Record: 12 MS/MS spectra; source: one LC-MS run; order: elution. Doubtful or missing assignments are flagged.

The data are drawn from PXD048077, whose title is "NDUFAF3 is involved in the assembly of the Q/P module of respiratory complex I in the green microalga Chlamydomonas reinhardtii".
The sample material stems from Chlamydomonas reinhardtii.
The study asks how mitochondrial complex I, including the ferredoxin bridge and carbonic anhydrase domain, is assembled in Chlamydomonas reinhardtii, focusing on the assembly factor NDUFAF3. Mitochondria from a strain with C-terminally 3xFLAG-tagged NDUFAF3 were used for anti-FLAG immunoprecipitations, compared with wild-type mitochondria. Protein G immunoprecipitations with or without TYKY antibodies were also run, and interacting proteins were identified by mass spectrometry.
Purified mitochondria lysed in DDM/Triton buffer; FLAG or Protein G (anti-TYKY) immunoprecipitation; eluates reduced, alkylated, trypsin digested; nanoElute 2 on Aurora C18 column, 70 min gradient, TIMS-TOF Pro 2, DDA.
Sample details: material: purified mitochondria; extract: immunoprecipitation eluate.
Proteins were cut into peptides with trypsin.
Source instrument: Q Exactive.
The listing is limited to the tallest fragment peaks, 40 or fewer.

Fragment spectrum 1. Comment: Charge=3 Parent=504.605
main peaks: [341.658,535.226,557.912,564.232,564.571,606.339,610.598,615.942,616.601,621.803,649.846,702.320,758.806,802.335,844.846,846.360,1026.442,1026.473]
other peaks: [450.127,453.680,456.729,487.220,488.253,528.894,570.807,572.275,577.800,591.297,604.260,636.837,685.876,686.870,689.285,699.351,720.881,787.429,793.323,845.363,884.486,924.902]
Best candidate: AAASAAGQVGGKRPEAA
Estimated probability: 90%
Other contenders: nothing close
Calculated mass: 1510.7852 Da
Protein: AAA+ ATPase domain-containing protein (CHLRE_13g568400v5, A0A2K3CZG9)
Species: Chlamydomonas reinhardtii
Observed mass: 1510.793 Da
Fragment ions:
884.486 → y9
570.807 → y12(2+)
606.339 → y13(2+)
649.846 → y14(2+)
720.881 → y16(2+)

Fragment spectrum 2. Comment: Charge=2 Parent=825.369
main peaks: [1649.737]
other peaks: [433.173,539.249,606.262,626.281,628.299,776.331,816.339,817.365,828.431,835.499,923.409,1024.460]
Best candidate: [+42.0106]-TTC[+57.0215]SRQFTSSSSMK
Estimated probability: 90%
Other contenders: nothing close
Calculated mass: 1648.7185 Da
Observed mass: 1648.723 Da
Fragment ions:
539.249 → y5
626.281 → y6
776.331 → b6
923.409 → b7
1024.460 → b8

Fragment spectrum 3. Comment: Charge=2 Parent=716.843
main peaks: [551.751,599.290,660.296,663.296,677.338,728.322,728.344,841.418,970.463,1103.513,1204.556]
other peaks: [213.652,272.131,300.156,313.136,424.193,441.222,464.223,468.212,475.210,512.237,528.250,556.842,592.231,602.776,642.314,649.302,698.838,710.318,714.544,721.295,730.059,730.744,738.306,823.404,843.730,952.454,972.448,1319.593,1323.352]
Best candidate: LDAYEIEASHER
Estimated probability: 99%
Other contenders: nothing close
Calculated mass: 1431.6630 Da
Protein: F-ATPase gamma subunit (CHLRE_15g635850v5, A0A2K3CWG2)
Species: Chlamydomonas reinhardtii
Observed mass: 1431.671 Da
Fragment ions:
441.222 → y3
528.250 → y4
599.290 → y5
728.322 → y6
841.418 → y7
970.463 → y8
1204.556 → y10
602.776 → y10(2+)
1319.593 → y11
660.296 → y11(2+)
300.156 → b3
424.193 → y3-NH3
710.318 → y6-H2O
823.404 → y7-H2O
952.454 → y8-H2O

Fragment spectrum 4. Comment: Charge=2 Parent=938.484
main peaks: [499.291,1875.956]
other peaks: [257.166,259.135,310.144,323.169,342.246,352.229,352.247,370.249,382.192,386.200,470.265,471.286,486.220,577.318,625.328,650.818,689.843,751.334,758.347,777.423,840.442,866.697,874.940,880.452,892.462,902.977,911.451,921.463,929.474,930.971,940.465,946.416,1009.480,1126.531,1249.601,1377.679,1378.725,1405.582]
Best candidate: GAKLEPTTADDSLELTSK
Estimated probability: 90%
Other contenders: nothing close
Calculated mass: 1874.9473 Da
Protein: Uncharacterized protein (CHLRE_13g581600v5, A8HTX7)
Species: Chlamydomonas reinhardtii
Observed mass: 1874.953 Da
Fragment ions:
577.318 → y5
777.423 → y7
892.462 → y8
1377.679 → y13
370.249 → b4
499.291 → b5
352.229 → b4-H2O
929.474 → precursor-H2O(2+)
1875.956 → precursor
486.220 → int PTTAD

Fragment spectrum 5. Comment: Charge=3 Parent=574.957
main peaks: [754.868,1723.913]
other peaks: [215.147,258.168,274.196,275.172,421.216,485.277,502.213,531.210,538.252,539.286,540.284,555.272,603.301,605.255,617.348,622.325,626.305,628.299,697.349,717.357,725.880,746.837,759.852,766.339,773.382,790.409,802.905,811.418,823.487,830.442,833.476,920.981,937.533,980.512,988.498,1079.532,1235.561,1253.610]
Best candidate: TLDDVTAKLDNFDQK
Estimated probability: 90%
Other contenders: nothing close
Calculated mass: 1721.8472 Da
Protein: Mitochondrial chaperonin 60 (cpn60C, I2FKQ9)
Species: Chlamydomonas reinhardtii
Observed mass: 1721.849 Da
Fragment ions:
275.172 → y2
766.339 → y6
697.349 → y12(2+)
754.868 → y13(2+)

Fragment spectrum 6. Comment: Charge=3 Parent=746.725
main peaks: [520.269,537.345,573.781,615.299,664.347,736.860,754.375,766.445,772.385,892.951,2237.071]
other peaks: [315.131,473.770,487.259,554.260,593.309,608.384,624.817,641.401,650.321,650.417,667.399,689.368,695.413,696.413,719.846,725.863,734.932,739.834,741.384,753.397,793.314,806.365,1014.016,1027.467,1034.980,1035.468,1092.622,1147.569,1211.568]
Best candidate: ASPVVQLAPQTPEQQAAFAER
Estimated probability: 90%
Other contenders: nothing close
Calculated mass: 2237.1440 Da
Protein: HotDog ACOT-type domain-containing protein (CHLRE_01g037350v5, A0A2K3E750)
Species: Chlamydomonas reinhardtii
Observed mass: 2237.153 Da
Fragment ions:
593.309 → y5
664.347 → y6
573.781 → y10(2+)
736.860 → y13(2+)
772.385 → y14(2+)
892.951 → y16(2+)
695.413 → b7
766.445 → b8
1092.622 → b11
615.299 → y11-H2O(2+)
537.345 → int PVVQL
554.260 → int PEQQA
608.384 → int PVVQLA

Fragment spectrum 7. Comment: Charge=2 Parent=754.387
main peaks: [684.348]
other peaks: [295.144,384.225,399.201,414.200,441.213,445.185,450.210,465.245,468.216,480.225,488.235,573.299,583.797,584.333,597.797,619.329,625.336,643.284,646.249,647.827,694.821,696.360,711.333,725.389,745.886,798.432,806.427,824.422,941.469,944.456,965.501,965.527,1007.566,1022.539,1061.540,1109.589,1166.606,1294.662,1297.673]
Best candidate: AAAGAGSGPALPEWPR
Estimated probability: 99%
Other contenders: nothing close
Calculated mass: 1506.7579 Da
Protein: Uncharacterized protein (CHLRE_17g743597v5, A0A2K3CRX4)
Species: Chlamydomonas reinhardtii
Observed mass: 1506.759 Da
Fragment ions:
684.348 → y5
965.527 → y8
1022.539 → y9
1109.589 → y10
1166.606 → y11
583.797 → y11(2+)
619.329 → y12(2+)
1294.662 → y13
647.827 → y13(2+)
399.201 → b6
711.333 → b10
824.422 → b11
468.216 → b7-H2O
806.427 → b11-H2O
745.886 → precursor-NH3(2+)

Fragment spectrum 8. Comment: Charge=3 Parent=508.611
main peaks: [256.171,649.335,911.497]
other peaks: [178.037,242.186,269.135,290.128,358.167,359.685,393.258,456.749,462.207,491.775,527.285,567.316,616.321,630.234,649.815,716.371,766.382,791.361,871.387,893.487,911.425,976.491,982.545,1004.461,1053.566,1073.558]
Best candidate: LLEDAAGGEFKVFK
Estimated probability: 90%
Other contenders: nothing close
Calculated mass: 1522.8031 Da
Protein: Uncharacterized protein (CHLRE_07g338050v5, A8JCE9)
Species: Chlamydomonas reinhardtii
Observed mass: 1522.811 Da
Fragment ions:
911.497 → y8
982.545 → y9
491.775 → y9(2+)
1053.566 → y10
527.285 → y10(2+)
649.335 → y12(2+)
893.487 → y8-H2O

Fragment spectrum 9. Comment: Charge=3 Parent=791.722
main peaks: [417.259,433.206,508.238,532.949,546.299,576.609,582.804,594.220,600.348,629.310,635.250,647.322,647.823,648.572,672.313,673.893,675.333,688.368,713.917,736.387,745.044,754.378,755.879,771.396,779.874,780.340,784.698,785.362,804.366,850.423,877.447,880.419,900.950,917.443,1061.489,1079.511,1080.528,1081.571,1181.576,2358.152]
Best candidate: LKDSFNEGTSITYLEELEER
Estimated probability: 90%
Other contenders: nothing close
Calculated mass: 2372.1384 Da
Protein: 2-oxoglutarate dehydrogenase, mitochondrial (CHLRE_12g537200v5, A0A2K3D581)
Species: Chlamydomonas reinhardtii
Observed mass: 2372.144 Da
Fragment ions:
433.206 → y3
546.299 → y4
675.333 → y5
804.366 → y6
917.443 → y7
1080.528 → y8
1181.576 → y9
647.823 → y10(2+)
1079.511 → b10
647.322 → b12(2+)
1061.489 → b10-H2O

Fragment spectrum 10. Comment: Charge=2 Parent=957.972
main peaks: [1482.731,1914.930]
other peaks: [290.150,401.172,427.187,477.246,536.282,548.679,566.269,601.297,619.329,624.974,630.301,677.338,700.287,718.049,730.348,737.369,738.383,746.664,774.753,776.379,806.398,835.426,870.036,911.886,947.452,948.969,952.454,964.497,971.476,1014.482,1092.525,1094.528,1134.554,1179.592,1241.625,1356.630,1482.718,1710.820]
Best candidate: GFVEKDFEQVAEFVDR
Estimated probability: 99%
Other contenders: nothing close
Calculated mass: 1913.9159 Da
Protein: Serine hydroxymethyltransferase (shmt, Q8W4V3)
Species: Chlamydomonas reinhardtii
Observed mass: 1913.929 Da
Fragment ions:
290.150 → y2
536.282 → y4
835.426 → y7
1092.525 → y9
1482.718 → y12
806.398 → y13(2+)
1710.820 → y14
952.454 → b8
948.969 → precursor-H2O(2+)
1914.930 → precursor

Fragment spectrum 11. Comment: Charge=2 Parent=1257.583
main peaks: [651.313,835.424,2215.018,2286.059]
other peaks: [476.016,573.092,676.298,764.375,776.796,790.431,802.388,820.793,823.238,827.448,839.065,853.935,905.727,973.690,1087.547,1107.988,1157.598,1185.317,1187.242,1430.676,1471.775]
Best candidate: DIAPGEELC[+57.0215]VSYMDVALPYESR
Estimated probability: 60%
Other contenders: nothing close
Observed mass: 2513.151 Da
Fragment ions:
651.313 → y5
835.424 → y7
1430.676 → y12
2215.018 → y19
2286.059 → y20

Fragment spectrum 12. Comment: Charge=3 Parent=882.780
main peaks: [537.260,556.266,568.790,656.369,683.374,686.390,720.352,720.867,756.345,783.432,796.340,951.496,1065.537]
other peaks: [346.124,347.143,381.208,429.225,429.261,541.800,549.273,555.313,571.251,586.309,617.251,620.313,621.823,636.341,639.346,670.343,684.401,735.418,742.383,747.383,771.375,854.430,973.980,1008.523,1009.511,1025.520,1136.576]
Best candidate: VVGWIEPLSEEEAAAGGPAFVFENK
Estimated probability: 90%
Other contenders: nothing close
Calculated mass: 2645.3013 Da
Protein: Tr-type G domain-containing protein (CHLRE_11g467553v5, A0A2K3D792)
Species: Chlamydomonas reinhardtii
Observed mass: 2645.318 Da
Fragment ions:
537.260 → y4
636.341 → y5
854.430 → y7
951.496 → y8
1008.523 → y9
1065.537 → y10
1136.576 → y11
568.790 → y11(2+)
346.124 → int SEE
556.266 → int PLSEE